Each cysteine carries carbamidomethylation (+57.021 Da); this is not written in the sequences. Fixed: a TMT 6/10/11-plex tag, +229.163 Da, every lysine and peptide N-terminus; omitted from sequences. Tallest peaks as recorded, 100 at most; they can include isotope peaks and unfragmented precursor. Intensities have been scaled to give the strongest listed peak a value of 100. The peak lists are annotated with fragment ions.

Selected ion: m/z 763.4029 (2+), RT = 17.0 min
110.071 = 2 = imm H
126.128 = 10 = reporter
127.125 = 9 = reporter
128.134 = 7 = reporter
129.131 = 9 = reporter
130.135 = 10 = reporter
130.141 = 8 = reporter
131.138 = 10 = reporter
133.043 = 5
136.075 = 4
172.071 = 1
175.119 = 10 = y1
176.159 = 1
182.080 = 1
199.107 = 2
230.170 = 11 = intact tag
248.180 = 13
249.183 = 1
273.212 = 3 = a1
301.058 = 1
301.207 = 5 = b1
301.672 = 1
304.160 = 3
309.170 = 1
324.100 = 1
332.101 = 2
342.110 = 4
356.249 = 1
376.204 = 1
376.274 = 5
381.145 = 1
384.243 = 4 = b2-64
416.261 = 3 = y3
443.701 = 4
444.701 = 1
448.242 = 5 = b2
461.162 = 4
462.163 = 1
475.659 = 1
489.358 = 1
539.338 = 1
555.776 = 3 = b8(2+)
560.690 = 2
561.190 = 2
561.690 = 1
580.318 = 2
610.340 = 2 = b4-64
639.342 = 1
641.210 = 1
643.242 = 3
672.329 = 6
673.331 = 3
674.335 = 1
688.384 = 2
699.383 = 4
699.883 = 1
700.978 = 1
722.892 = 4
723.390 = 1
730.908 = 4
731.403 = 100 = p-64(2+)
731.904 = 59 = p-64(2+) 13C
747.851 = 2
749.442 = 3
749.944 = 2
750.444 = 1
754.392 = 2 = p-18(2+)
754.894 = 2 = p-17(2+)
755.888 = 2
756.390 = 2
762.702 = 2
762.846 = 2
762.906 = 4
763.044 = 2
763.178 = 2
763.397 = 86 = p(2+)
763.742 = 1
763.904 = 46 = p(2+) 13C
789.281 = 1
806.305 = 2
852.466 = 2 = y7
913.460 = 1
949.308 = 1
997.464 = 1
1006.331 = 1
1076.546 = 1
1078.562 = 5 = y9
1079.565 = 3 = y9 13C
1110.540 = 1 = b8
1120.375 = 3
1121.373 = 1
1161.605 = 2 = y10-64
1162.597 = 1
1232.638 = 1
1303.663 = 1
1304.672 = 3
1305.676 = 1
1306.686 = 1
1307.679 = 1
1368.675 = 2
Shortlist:
  AM[+15.9949]PELGHEIQR [0.99]
Mods: oxidation on M2; Molecular formula: C62[13C]4H109N18[15N]O20S; Precursor error: -0.6 ppm; Share of listed intensity explained: 73%; Cleavages seen: 5 of 10; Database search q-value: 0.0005; Source protein: Protein-export membrane protein SecF (secF, A0A6P1ZKZ6); Location: 117-127; Neutral mass: 1524.791 Da

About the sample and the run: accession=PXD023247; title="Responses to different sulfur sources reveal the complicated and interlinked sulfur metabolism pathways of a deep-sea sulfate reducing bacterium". Origin (species): Oceanidesulfovibrio marinus. Recorded for this sample: run type: fraction series; strain: CS1; material: cells. Digest: trypsin. MS2 spectra: HCD, acquired on Q Exactive Plus.